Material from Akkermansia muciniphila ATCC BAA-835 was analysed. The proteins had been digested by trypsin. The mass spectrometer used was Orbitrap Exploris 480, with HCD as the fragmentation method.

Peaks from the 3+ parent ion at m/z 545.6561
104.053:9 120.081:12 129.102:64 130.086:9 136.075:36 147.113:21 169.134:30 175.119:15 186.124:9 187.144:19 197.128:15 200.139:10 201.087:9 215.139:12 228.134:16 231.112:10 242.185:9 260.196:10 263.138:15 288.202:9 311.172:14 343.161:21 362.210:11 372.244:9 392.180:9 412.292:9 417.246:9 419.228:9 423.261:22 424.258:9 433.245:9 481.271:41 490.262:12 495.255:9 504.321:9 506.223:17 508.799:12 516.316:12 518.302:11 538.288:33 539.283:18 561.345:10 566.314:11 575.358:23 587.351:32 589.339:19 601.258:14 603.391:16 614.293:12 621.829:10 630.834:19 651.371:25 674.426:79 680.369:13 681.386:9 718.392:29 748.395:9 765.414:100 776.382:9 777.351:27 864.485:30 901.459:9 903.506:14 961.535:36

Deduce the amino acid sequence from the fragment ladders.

Neutral precursor mass: 1633.946 Da, from m/z 545.6561 at charge 3+.

The y ladder begins at 19.018 (water plus a proton) and is read from the C-terminus:
y1 147.113: +128.095 = K
y2 260.196: +113.083 = L/I
y3 423.261: +163.065 = Y
y4 538.288: +115.027 = D
y5 651.371: +113.083 = L/I
y6 765.414: +114.043 = N
y7 864.485: +99.071 = V
y8 961.535: +97.050 = P
From the last y ion to the whole peptide (MH+): 673.42 = a stretch of undetermined residues

b ions, from the N-terminus, starting at a proton (1.007):
b2 242.185: +241.178 = a gap (could be K + L/I, in either order)
b4 504.321: +262.136 = a gap (could be V + Y, in either order)
b5 603.391: +99.070 = V
b6 674.426: +71.035 = A

So far the sequence reads [241.178][262.136]VAPVNLDYLK, with masses in place of the unread parts. Mass does not tell L from I, so L stands for either.

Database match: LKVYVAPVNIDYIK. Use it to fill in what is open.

241.178 Da is LK, whose residues add up to 241.179.
262.136 Da is VY, whose residues add up to 262.132.
Peptide mass: 1633.944 Da (calculated).

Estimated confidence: very high
Matched peaks:
| m/z | ion |
|---|---|
| 129.10 | y1-H2O |
| 130.09 | y1-NH3 |
| 136.08 | Imm-Y |
| 147.11 | y1 |
| 169.13 | PV-CO internal |
| 197.13 | PV internal |
| 200.14 | NI-CO internal |
| 228.13 | NI internal |
| 242.19 | b2 |
| 260.20 | y2 |
| 263.14 | VY internal |
| 311.17 | PVN internal |
| 343.16 | NID internal |
| 362.21 | VYV internal |
| 392.18 | IDY internal |
| 423.26 | y3 |
| 424.26 | PVNI internal |
| 433.25 | VYVA internal |
| 481.27 | y8++ |
| 504.32 | b4 |
| 506.22 | NIDY internal |
| 538.29 | y4 |
| 539.28 | PVNID internal |
| 603.39 | b5 |
| 651.37 | y5 |
| 674.43 | b6 |
| 748.40 | y6-NH3 |
| 765.41 | y6 |
| 864.49 | y7 |
| 961.54 | y8 |